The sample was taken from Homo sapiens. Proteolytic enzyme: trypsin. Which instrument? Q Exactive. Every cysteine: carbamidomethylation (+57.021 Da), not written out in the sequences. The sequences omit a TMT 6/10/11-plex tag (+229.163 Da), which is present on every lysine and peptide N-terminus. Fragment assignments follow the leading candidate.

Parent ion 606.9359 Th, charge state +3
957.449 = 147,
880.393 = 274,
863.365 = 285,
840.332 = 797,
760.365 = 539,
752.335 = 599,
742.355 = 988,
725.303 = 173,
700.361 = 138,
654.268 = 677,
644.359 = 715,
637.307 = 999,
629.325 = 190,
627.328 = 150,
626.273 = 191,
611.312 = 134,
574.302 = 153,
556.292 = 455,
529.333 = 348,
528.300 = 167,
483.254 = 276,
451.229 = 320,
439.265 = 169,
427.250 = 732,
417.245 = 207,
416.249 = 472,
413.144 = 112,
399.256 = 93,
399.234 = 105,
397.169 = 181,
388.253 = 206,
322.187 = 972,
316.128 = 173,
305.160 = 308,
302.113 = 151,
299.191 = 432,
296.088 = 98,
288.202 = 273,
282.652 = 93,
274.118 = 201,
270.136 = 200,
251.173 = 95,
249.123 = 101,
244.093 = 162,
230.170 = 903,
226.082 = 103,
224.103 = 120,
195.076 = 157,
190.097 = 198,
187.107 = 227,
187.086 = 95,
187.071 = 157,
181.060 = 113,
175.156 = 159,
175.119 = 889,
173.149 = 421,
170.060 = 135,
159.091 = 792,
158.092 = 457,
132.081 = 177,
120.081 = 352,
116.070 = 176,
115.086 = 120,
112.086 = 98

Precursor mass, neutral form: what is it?
It comes to 1817.786 Da, via (m/z − 1.00728) × 3.

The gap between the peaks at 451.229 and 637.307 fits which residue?
The spacing comes out at 186.078. That corresponds to tryptophan (W), residue mass 186.079.

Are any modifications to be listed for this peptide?
Yes, the following: phosphorylation on S1.

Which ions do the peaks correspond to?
{"y1 +R": 175.119, "y2 +F": 322.187, "y3 +E": 451.229, "y4 +W": 637.307, "y5 +D": 752.335, "y6 +Q": 880.393, "b1 +S(ph)": 397.169, "b3 +QE": 654.268, "b4 +A": 725.303, "b5 +D": 840.332, "y1-NH3": 158.092, "y2-NH3": 305.160, "y6-NH3": 863.365, "b2-H3PO4": 427.250, "b3-H3PO4": 556.292, "b4-H3PO4": 627.328, "b5-H3PO4": 742.355, "a3": 626.273, "internal AD": 187.071, "internal QD": 244.093, "internal DW-CO": 274.118, "internal DW": 302.113, "internal WE": 316.128, "R-NH3 immonium": 112.086, "F immonium": 120.081, "W immonium": 159.091, "tag ion": 230.170}

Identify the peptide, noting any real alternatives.
1. S(ph)QEADVQDWEFR: high, 99%

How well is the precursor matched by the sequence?
The deviation from the calculated m/z of 606.9348 is +1.9 ppm.

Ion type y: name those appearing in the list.
y1, y2, y3, y4, y5 and y6.

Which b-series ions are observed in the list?
b1, b3, b4 and b5.